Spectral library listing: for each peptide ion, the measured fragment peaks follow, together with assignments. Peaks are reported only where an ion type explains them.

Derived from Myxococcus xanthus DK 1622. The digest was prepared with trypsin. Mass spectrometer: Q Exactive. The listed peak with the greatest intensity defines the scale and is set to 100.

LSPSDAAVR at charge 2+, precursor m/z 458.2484
```text
715.37 : 11 y7
618.32 : 16 y6
531.29 : 7 y5
416.26 : 7 y4
401.71 : 13 y8(2+)
358.19 : 28 y7(2+)
201.12 : 10 b2
175.12 : 52 y1
173.13 : 13 a2
158.09 : 10 y1-NH3
112.09 : 8 R-NH3 immonium
88.04 : 13 D immonium
86.10 : 100 L/I immonium
72.08 : 60 V immonium
70.07 : 100 P immonium
```
Confidence in the match: 99%

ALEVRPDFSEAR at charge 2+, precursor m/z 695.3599
```text
1215.60 : 9 b11
1188.57 : 8 y10-NH3
1144.56 : 44 b10
1116.57 : 15 a10
1059.52 : 7 y9-NH3
960.45 : 10 y8-NH3
821.38 : 44 y7
781.42 : 39 b7
686.35 : 8 parent-H2O(2+)
609.30 : 46 y5
569.34 : 15 b5
538.78 : 57 y9(2+)
314.17 : 17 b3
246.16 : 100 y2
229.13 : 11 y2-NH3
185.13 : 27 b2
175.12 : 51 y1
158.09 : 14 y1-NH3
157.13 : 34 a2
120.08 : 7 F immonium
112.09 : 8 R-NH3 immonium
102.06 : 6 E immonium
```
Confidence in the match: 99%

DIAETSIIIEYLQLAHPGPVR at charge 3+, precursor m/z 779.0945
```text
1605.91 : 7 y14
1492.83 : 11 y13
1379.75 : 14 y12
1250.70 : 11 y11
1087.64 : 10 y10
1054.08 : 11 y19(2+)
1018.56 : 4 y18(2+)
974.55 : 13 y9
954.04 : 9 y17(2+)
903.52 : 6 y16(2+)
846.49 : 9 y8
803.46 : 9 y14(2+)
746.92 : 9 y13(2+)
733.41 : 14 y7
690.38 : 4 y12(2+)
662.37 : 22 y6
525.31 : 42 y5
429.20 : 3 b4
428.26 : 3 y4
415.26 : 3 int. TSII
314.21 : 3 int. SII
302.17 : 4 int. TSI
302.13 : 5 int. AET
300.16 : 14 b3
284.16 : 4 int. TSI-H2O
229.12 : 38 b2
227.18 : 4 int. II
201.12 : 100 a2
201.09 : 13 int. AE
199.18 : 5 int. II-CO
175.12 : 7 y1
173.09 : 4 int. AE-CO
```
Confidence in the match: 99%

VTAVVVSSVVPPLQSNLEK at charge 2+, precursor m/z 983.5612
```text
1496.82 : 9 y14
1397.76 : 14 y13
1310.74 : 5 y12
1223.69 : 4 y11
1124.63 : 29 y10
1025.56 : 100 y9
1007.56 : 5 y9-H2O
928.51 : 5 y8
842.50 : 3 b9
824.49 : 7 b9-H2O
743.43 : 4 b8
725.42 : 11 b8-H2O
638.39 : 5 b7-H2O
590.32 : 5 y5
569.37 : 6 b6
470.30 : 22 b5
452.29 : 8 b5-H2O
442.30 : 2 a5
436.26 : 2 int. PPLQ
371.23 : 25 b4
353.22 : 5 b4-H2O
343.23 : 6 a4
272.16 : 13 b3
254.15 : 13 b3-H2O
201.12 : 9 b2
199.14 : 2 int. VV
183.11 : 2 b2-H2O
173.13 : 4 a2
```
Confidence in the match: 99%

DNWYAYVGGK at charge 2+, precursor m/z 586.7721
```text
943.46 : 9 y8
757.39 : 37 y7
594.32 : 41 y6
523.29 : 18 y5
463.72 : 6 y8-NH3(2+)
421.19 : 4 int. WYA
416.16 : 5 b3
399.13 : 5 b3-NH3
398.17 : 9 int. YAY
360.22 : 24 y4
261.16 : 45 y3
235.11 : 11 int. YA
230.08 : 32 b2
213.05 : 11 b2-NH3
212.07 : 8 b2-H2O
207.11 : 3 int. YA-CO
204.13 : 11 y2
202.08 : 9 a2
186.12 : 4 y2-H2O
159.09 : 100 W immonium
147.11 : 8 y1
136.08 : 15 Y immonium
130.09 : 5 y1-NH3
129.10 : 11 y1-H2O
88.04 : 13 a1
84.08 : 6 K-NH3 immonium
```
Confidence in the match: 99%